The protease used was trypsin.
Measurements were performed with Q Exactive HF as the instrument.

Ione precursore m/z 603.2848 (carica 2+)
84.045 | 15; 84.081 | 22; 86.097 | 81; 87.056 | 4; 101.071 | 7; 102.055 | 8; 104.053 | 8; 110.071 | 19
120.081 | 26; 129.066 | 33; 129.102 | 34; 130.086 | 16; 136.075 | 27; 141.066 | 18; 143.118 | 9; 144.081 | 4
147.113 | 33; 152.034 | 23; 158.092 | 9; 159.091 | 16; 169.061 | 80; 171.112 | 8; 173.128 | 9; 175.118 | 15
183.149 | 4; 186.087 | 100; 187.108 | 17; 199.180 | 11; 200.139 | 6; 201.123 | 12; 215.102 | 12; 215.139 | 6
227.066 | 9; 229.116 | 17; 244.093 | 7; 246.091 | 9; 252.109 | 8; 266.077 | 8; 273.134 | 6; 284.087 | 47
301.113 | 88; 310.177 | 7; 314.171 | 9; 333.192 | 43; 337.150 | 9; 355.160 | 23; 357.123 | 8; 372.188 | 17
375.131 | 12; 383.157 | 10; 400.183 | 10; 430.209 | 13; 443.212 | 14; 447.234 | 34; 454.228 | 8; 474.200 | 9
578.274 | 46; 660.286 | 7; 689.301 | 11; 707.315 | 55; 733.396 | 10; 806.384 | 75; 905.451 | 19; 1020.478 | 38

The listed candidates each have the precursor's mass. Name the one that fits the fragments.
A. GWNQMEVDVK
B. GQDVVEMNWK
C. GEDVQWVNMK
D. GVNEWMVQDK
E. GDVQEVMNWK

Pick B, GQDVVEMNWK. Number of matched b and y ions: 1 for A, 11 for B, 1 for C, 3 for D and 6 for E.

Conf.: secure, 99%
Ion assignments: [(84.045, "imm. E-H2O"), (84.081, "imm. K-NH3"), (87.056, "imm. N"), (101.071, "imm. Q"), (102.055, "imm. E"), (104.053, "imm. M"), (129.102, "y1-H2O"), (130.086, "y1-NH3"), (147.113, "y1"), (158.092, "a2"), (159.091, "imm. W"), (169.061, "b2-NH3"), (186.087, "b2"), (187.108, "internal DV-CO"), (201.123, "internal VE-CO"), (215.102, "internal DV"), (229.116, "internal VE"), (244.093, "internal QD"), (246.091, "internal MN"), (284.087, "b3-NH3"), (301.113, "b3"), (314.171, "internal DVV"), (333.192, "y2"), (357.123, "internal EMN-H2O"), (372.188, "a4"), (375.131, "internal EMN"), (383.157, "b4-NH3"), (400.183, "b4"), (430.209, "y3-NH3"), (443.212, "internal DVVE"), (447.234, "y3"), (474.200, "internal VEMN"), (578.274, "y4"), (689.301, "y5-H2O"), (707.315, "y5"), (806.384, "y6"), (905.451, "y7"), (1020.478, "y8")]